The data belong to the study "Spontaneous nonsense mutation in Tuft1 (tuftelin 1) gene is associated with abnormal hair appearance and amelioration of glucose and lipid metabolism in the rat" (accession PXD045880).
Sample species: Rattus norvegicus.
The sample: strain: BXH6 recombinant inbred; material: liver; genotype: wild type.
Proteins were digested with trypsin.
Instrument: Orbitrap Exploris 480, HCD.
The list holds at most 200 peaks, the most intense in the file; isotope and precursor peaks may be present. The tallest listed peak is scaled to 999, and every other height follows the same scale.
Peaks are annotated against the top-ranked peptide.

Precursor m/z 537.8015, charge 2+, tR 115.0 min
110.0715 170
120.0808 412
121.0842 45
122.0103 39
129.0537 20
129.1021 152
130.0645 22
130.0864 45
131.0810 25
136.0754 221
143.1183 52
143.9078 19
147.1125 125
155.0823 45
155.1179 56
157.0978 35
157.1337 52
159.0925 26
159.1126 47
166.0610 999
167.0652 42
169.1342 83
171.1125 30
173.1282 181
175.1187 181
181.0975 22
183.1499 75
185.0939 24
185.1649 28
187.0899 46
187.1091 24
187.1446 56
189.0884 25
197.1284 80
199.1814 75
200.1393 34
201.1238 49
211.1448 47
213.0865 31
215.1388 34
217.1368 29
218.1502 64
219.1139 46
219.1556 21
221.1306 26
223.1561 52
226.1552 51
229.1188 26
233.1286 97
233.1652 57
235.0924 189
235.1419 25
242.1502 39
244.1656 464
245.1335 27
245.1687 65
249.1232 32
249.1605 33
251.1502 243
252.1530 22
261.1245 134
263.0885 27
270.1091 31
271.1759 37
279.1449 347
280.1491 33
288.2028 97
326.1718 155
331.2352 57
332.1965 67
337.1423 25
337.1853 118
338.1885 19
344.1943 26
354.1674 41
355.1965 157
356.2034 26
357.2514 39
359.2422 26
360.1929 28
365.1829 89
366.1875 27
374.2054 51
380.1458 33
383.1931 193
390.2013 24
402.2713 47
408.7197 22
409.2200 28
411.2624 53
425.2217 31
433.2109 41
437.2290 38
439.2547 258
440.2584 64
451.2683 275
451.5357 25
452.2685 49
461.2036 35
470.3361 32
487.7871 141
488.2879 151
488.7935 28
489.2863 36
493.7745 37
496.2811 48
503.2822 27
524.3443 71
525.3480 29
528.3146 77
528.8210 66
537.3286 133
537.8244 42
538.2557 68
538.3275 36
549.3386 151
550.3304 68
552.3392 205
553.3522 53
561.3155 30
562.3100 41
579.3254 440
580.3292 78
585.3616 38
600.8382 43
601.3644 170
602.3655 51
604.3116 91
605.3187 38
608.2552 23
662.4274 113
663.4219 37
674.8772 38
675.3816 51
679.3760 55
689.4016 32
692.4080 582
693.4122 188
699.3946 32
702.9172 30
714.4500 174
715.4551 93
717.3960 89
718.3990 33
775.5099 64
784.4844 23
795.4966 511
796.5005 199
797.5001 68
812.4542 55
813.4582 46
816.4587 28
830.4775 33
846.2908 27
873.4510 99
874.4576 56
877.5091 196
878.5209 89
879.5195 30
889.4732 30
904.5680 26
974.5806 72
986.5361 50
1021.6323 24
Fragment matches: 136.08 (immonium Y) | 155.08 (a2+) | 175.12 (y1+) | 270.11 (b3+) | 271.18 (y2-NH3+) | 288.20 (y2+) | 355.20 (a4+) | 356.20 (a4+ iso1) | 365.18 (b4-H2O+) | 366.19 (b4-H2O+ iso1) | 383.19 (b4+) | 451.27 (y3+) | 452.27 (y3+ iso1) | 496.28 (b5+) | 561.32 (y4-H2O+) | 579.33 (y4+) | 580.33 (y4+ iso1) | 675.38 (y5-NH3+) | 692.41 (y5+) | 693.41 (y5+ iso1)
Sequences that fit:
  (-17.03)-QASILQYLR (99%)
Mods: cyclisation to pyroglutamate on the N-terminus | Theoretical neutral mass: 1073.5869 Da | Mass error: +1.4 ppm | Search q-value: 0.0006 | Species: Rattus norvegicus | Measured neutral mass: 1073.588 Da | Order not fixed by the main ion series: Q1-S3